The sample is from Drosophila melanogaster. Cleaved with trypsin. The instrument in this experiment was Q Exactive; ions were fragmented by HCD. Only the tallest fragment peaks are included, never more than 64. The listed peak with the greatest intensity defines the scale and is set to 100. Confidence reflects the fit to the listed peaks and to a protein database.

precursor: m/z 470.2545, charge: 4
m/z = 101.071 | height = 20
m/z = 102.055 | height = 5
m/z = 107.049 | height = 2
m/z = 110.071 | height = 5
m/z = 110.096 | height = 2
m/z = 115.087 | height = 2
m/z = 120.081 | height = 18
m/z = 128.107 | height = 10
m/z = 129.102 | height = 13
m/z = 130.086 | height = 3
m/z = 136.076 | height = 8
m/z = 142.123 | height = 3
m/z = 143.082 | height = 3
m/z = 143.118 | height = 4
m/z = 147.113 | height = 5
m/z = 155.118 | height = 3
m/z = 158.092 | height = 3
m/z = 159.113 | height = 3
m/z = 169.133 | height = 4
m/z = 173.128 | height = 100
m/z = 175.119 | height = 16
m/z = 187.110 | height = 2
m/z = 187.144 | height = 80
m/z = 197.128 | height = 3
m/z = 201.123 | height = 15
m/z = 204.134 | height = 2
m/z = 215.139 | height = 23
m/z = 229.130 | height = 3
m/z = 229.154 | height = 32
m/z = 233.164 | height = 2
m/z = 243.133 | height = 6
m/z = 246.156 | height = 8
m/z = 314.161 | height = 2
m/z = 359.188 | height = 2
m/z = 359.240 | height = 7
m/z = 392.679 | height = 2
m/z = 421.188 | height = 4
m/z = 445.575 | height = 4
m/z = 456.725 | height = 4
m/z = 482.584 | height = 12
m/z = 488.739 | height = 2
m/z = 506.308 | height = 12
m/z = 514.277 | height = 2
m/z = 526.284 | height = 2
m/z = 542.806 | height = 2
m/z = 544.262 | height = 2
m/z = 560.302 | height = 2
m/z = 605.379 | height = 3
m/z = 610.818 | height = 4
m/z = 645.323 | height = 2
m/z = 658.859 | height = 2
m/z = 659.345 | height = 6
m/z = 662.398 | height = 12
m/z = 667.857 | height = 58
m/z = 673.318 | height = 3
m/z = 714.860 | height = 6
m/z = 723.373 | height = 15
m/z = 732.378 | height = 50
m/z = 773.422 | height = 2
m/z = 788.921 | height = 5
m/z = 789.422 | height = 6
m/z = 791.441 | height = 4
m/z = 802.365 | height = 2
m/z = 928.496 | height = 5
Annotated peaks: 175.119 is y1 +R, 246.156 is y2 +A, 359.240 is y3 +I, 506.308 is y4 +F, 605.379 is y5 +V, 662.398 is y6 +G, 791.441 is y7 +E, 928.496 is y8 +H, 542.806 is y9^2+ +R, 667.857 is y11^2+ +PH(ox), 445.575 is y11^3+, 732.378 is y12^2+ +E, 788.921 is y13^2+ +I, 526.284 is y13^3+, 201.123 is b2 +TV, 158.092 is y1-NH3, 229.130 is y2-NH3, 610.818 is y10-NH3^2+, 658.859 is y11-H2O^2+, 659.345 is y11-NH3^2+, 723.373 is y12-H2O^2+, 173.128 is a2, 187.144 is internal-TI-CO, 197.128 is internal-TI-H2O, 215.139 is internal-TI, 243.133 is internal-IE, 673.318 is internal-PH(ox)RHE, 102.055 is immonium E, 110.071 is immonium H, 120.081 is immonium F, 789.422 is y13^2+ isotope
Candidates, best first:
  TVTIEPH(ox)RHEGVFIAR [50%]
  TVTIEP(ox)HRHEGVFIAR [20%]
  none of these [30%]
These differ only in where the modification sits.
Observed mass: 1876.989 Da